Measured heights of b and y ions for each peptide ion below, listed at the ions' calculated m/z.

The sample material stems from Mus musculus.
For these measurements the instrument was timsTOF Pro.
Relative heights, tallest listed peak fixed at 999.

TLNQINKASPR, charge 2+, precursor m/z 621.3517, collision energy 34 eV
329.1819 809 <b3>
359.2037 215 <y3>
430.2408 603 <y4>
457.2405 917 <b4>
558.3358 636 <y5>
570.3246 413 <b5>
672.3787 793 <y6>
684.3675 297 <b6>
785.4628 999 <y7>
812.4625 454 <b7>
883.4996 471 <b8>
913.5214 479 <y8>
970.5316 405 <b9>
1027.5643 330 <y9>

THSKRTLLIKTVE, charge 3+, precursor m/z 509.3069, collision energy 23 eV
412.7405 310 <b7 2+>
469.2825 353 <b8 2+>
525.8246 401 <b9 2+>
589.3555 497 <y5>
589.8721 491 <b10 2+>
600.8873 299 <y10 2+>
640.3959 523 <b11 2+>
644.4034 807 <y11 2+>
689.9301 999 <b12 2+>
702.4396 155 <y6>
712.9328 507 <y12 2+>
937.5578 267 <b8>
1050.6418 305 <b9>

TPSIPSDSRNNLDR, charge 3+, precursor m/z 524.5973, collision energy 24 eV
399.2238 218 <b4>
437.7281 294 <y7 2+>
587.2840 999 <y10 2+>
631.3158 84 <y5>
643.8260 400 <y11 2+>
687.3420 407 <y12 2+>
698.3356 222 <b7>
699.3364 178 <b13 2+>
735.8684 247 <y13 2+>
874.4490 156 <y7>

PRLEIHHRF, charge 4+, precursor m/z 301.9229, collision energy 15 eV
298.6562 479 <y4 2+>
322.1874 655 <y2>
355.1983 437 <y5 2+>
367.2452 378 <b3>
419.7196 831 <y6 2+>
442.2485 831 <b7 2+>
459.2463 554 <y3>
476.2616 571 <y7 2+>
496.2878 949 <b4>
596.3052 999 <y4>
609.3719 479 <b5>
709.3893 621 <y5>
838.4318 378 <y6>
883.4897 378 <b7>

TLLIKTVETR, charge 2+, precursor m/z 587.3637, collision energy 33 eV
328.2231 363 <b3>
405.2092 94 <y3>
441.3072 178 <b4>
504.2776 161 <y4>
569.4021 39 <b5>
605.3253 681 <y5>
670.4498 130 <b6>
733.4203 999 <y6>
769.5182 52 <b7>
846.5043 564 <y7>
898.5608 66 <b8>
959.5884 262 <y8>
999.6085 69 <b9>
1072.6725 76 <y9>

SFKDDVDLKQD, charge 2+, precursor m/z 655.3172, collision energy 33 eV
390.1983 999 <y3>
478.2296 112 <b4>
503.2824 696 <y4>
593.2566 157 <b5>
618.3093 550 <y5>
692.3250 101 <b6>
717.3777 887 <y6>
807.3519 303 <b7>
832.4047 112 <y7>
920.4360 752 <b8>
947.4316 741 <y8>
1048.5310 292 <b9>
1075.5266 101 <y9>

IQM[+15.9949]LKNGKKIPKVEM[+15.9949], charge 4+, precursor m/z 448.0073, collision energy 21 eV
389.1853 217 <b3>
394.1642 254 <y3>
430.7491 356 <y7 2+>
522.2592 46 <y4>
523.3074 453 <y9 2+>
529.3130 999 <b9 2+>
580.3288 291 <y10 2+>
585.8550 273 <b10 2+>
619.3120 893 <y5>
732.3961 250 <y6>
860.4910 245 <y7>
929.5237 199 <b8>

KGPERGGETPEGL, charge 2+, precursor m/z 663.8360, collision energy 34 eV
415.2187 999 <y4>
516.2664 649 <y5>
568.3202 779 <b5>
625.3416 809 <b6>
682.3631 579 <b7>
811.4057 999 <b8>
912.4534 619 <b9>
915.4531 370 <y9>

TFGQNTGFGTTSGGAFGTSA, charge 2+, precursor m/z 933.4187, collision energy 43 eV
306.1448 987 <b3>
335.1561 861 <y4>
434.2034 471 <b4>
482.2245 689 <y5>
548.2463 735 <b5>
553.2617 700 <y6>
649.2940 804 <b6>
754.3366 390 <y9>
853.3839 712 <b8>
855.3843 505 <y10>
910.4053 310 <b9>
956.4319 264 <y11>
1011.4531 999 <b10>
1013.4534 379 <y12>

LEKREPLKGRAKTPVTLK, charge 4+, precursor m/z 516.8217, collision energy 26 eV
328.6899 882 <b5 2+>
361.2445 795 <y3>
433.7584 669 <b7 2+>
497.8058 970 <b8 2+>
526.3166 999 <b9 2+>
527.3300 689 <b4>
535.8376 941 <y10 2+>
557.3657 417 <y5>
599.8851 562 <y11 2+>
656.3726 689 <b5>
658.4134 213 <y6>
753.4254 543 <b6>
754.4570 766 <b13 2+>
866.5094 572 <b7>
903.0414 524 <b16 2+>